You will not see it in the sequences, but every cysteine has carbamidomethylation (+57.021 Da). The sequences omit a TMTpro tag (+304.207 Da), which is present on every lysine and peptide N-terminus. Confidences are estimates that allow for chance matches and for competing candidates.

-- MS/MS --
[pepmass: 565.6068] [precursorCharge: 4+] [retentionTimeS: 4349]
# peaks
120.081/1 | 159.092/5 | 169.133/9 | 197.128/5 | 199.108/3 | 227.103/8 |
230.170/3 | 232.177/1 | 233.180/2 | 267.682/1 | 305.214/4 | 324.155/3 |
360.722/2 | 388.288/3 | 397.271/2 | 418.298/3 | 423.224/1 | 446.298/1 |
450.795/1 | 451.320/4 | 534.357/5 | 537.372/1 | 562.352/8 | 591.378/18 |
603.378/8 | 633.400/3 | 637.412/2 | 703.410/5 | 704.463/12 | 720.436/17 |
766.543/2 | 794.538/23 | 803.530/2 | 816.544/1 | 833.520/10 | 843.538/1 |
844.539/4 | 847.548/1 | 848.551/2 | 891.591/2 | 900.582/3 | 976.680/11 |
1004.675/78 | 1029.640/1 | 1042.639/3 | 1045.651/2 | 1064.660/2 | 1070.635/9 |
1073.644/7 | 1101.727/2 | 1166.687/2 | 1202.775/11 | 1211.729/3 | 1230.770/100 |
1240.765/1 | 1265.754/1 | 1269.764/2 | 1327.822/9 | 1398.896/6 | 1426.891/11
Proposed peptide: GKPLPEPVLWT[Dehydrated]K (fairly confident)
PTMs: dehydration on T11
Elemental formula: C90[13C]21H178N18[15N]6O24
Calculated mass: 2258.3972 Da
Precursor mass error: +0.4 ppm
Bond coverage: 11 of 11
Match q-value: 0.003
From protein: Cell adhesion molecule 2 (Cadm2, Q1WIM2)
Protein's organism: Rattus norvegicus
Residues the ladder does not order: none
Annotated peaks:
b6	1230.770
b4	1004.675
b2	794.538
y3	720.436
a6	1202.775
b8	1426.891
a4	976.680
y4	833.520
int(PV-CO)	169.133
b7	1327.822
int(PE)	227.103
a8	1398.896
Imm-W	159.092
y3-NH3	703.410
int(PV)	197.128
y2	534.357
tag ion	305.214
y1	451.320
int(PE-CO)	199.108
y11^3	633.400
int(PEP)	324.155
y3^2	360.722
b3	891.591
a2	766.543
b5	1101.727
y6	1029.640
b3^2	446.298
y2^2	267.682
int(PEPV)	423.224

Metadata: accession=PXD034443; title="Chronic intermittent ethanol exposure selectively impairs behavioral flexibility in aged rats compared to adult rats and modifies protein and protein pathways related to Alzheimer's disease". Species: Rattus norvegicus. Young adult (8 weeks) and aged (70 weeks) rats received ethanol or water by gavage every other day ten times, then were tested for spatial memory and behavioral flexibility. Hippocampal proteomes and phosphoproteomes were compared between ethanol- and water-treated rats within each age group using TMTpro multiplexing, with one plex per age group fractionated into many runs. The sample: material: hippocampus; time: aged (70 weeks old at start); tmt mix: ethanol gavage and water gavage rats; fraction: 18. The digestion used trypsin. The instrument used was Q Exactive HF.